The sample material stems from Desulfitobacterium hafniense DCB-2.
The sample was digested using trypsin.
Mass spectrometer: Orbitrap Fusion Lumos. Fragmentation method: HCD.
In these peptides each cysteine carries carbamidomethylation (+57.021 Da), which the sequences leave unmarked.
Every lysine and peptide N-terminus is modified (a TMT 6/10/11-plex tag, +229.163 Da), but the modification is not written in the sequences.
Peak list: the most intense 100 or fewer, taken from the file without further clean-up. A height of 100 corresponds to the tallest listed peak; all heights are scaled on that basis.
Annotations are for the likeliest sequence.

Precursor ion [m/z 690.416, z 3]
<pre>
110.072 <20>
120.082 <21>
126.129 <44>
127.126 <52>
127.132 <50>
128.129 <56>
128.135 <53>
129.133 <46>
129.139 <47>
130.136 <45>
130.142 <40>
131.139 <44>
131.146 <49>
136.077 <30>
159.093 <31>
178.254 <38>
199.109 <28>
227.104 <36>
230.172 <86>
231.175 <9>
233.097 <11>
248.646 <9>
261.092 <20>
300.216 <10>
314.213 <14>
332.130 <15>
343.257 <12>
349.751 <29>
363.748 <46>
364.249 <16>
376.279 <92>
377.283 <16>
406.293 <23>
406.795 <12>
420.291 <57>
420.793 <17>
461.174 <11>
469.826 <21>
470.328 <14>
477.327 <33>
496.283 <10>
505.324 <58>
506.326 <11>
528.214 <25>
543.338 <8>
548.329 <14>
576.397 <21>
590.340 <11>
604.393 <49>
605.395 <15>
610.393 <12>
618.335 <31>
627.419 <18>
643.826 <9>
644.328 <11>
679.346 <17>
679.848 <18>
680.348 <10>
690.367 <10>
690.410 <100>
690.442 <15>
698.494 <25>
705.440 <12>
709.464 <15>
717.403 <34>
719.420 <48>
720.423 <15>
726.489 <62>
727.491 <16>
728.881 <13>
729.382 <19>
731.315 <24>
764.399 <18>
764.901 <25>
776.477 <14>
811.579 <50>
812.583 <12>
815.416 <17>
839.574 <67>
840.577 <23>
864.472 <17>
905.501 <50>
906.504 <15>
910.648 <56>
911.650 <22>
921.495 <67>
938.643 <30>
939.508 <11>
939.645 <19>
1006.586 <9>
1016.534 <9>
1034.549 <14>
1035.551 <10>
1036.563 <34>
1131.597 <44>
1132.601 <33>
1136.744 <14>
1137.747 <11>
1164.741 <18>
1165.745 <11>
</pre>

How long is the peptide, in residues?
14 residues.

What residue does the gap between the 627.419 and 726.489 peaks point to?
The spacing of 99.070 matches valine (V), whose residue mass is 99.068.

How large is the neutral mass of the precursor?
2068.226 Da, found by subtracting 1.00728 from the m/z and multiplying the difference by 3.

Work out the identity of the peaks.
* 126.129 = reporter ion
* 127.126 = reporter ion
* 127.132 = reporter ion
* 128.129 = reporter ion
* 128.135 = reporter ion
* 129.133 = reporter ion
* 129.139 = reporter ion
* 130.136 = reporter ion
* 130.142 = reporter ion
* 131.139 = reporter ion
* 131.146 = reporter ion
* 159.093 = imm. W
* 230.172 = tag ion
* 231.175 = tag ion isotope
* 314.213 = b4++
* 363.748 = b5++
* 364.249 = b5++ isotope
* 376.279 = y1
* 377.283 = y1 isotope
* 420.291 = b6++
* 420.793 = b6++ isotope
* 469.826 = b7++
* 470.328 = b7++ isotope
* 505.324 = y2
* 506.326 = y2 isotope
* 528.214 = internal PEWD
* 604.393 = y3
* 605.395 = y3 isotope
* 610.393 = b4-NH3
* 627.419 = b4
* 698.494 = a5
* 709.464 = b5-NH3
* 719.420 = y4
* 720.423 = y4 isotope
* 726.489 = b5
* 727.491 = b5 isotope
* 811.579 = a6
* 812.583 = a6 isotope
* 839.574 = b6
* 840.577 = b6 isotope
* 905.501 = y5
* 906.504 = y5 isotope
* 910.648 = a7
* 911.650 = a7 isotope
* 938.643 = b7
* 939.645 = b7 isotope
* 1016.534 = y6-H2O
* 1034.549 = y6
* 1035.551 = y6 isotope
* 1131.597 = y7
* 1132.601 = y7 isotope
* 1136.744 = a9
* 1137.747 = a9 isotope
* 1164.741 = b9
* 1165.745 = b9 isotope

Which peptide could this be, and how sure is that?
- RGIAVIVPEWDVEK 99%

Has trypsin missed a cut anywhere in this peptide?
No cut occurred after R1, so the count is 1.

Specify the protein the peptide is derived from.
Pyruvate:ferredoxin oxidoreductase (Dhaf_0054, B8FY18), residues 677 to 690.

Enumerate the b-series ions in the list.
b4, b5, b6, b7 and b9.